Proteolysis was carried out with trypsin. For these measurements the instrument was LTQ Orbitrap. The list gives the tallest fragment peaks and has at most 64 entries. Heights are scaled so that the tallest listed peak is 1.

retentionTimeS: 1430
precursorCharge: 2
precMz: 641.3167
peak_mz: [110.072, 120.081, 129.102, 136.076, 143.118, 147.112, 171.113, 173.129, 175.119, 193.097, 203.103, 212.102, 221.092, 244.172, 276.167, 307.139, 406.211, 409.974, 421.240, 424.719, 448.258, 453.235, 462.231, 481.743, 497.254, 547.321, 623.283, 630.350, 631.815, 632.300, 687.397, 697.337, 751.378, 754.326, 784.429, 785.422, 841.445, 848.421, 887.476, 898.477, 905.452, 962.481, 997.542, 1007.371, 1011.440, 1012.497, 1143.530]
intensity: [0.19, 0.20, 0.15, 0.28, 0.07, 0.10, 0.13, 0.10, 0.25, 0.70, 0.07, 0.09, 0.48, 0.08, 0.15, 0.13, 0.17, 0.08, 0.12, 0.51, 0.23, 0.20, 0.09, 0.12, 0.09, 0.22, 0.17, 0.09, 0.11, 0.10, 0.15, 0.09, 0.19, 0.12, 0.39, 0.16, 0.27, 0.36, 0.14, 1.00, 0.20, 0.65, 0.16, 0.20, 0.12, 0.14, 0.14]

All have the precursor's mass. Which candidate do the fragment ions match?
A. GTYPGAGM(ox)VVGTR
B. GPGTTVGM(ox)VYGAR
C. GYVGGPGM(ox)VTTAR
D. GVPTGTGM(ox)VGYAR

Select C (GYVGGPGM(ox)VTTAR).

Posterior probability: 99%
Matched peaks: 136.076 = imm. Y | 175.119 = y1 | 193.097 = a2 | 203.103 = internal-TT | 212.102 = internal-GGP | 221.092 = b2 | 424.719 = y8^2+ | 448.258 = y4 | 453.235 = y9^2+ | 481.743 = y10^2+ | 547.321 = y5 | 751.378 = y7 | 784.429 = y8-CH4SO | 898.477 = y10-CH4SO | 905.452 = y9 | 962.481 = y10 | 997.542 = y11-CH4SO